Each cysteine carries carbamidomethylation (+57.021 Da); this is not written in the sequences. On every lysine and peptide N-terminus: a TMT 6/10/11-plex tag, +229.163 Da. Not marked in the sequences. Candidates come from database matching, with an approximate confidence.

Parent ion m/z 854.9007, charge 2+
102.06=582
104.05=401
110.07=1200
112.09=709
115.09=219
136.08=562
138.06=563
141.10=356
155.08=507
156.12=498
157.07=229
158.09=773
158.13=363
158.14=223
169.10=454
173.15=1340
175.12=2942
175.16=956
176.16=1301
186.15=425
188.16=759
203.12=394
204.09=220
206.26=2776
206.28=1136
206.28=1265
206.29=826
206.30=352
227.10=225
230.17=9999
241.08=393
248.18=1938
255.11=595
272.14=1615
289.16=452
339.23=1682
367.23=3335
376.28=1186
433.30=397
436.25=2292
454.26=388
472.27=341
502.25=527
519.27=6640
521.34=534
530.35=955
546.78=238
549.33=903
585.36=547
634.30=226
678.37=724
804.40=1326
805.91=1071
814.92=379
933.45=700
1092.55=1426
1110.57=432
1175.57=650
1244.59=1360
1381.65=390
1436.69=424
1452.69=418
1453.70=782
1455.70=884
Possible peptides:
1) HS(+79.97)LEEGLDMVNR	confident
PTMs: phosphorylation on S2
Calculated mass: 1707.7854 Da
Error: +0.8 ppm
Bond coverage: 8 of 11
Protein: PABIR family member 2 (PABIR2, Q7Z309)
Taxon: Homo sapiens
Observed mass: 1707.787 Da
Fragment annotation:
tag ion: 230.17
y4+: 519.27
b1+: 367.23
y1+: 175.12
b2-H3PO4+: 436.25
a1+: 339.23
y2-NH3+: 272.14
b8-H3PO4+: 1092.55
y11-H3PO4+: 1244.59
y7+: 804.40
H immonium: 110.07
parent-H3PO4++: 805.91
b3-H3PO4+: 549.33
y1-NH3+: 158.09
b4-H3PO4+: 678.37
R-NH3 immonium: 112.09
y8+: 933.45
y10+: 1175.57
E immonium: 102.06
y4-NH3+: 502.25
y2+: 289.16
M immonium: 104.05
b8-H3PO4++: 546.78
y5+: 634.30

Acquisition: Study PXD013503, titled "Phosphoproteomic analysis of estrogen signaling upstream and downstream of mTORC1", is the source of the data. Source species: Homo sapiens. Experimental condition: strain: MCF-7; material: cells; mixed conditions: estrogen; estrogen plus rapamycin. The data come from Q Exactive.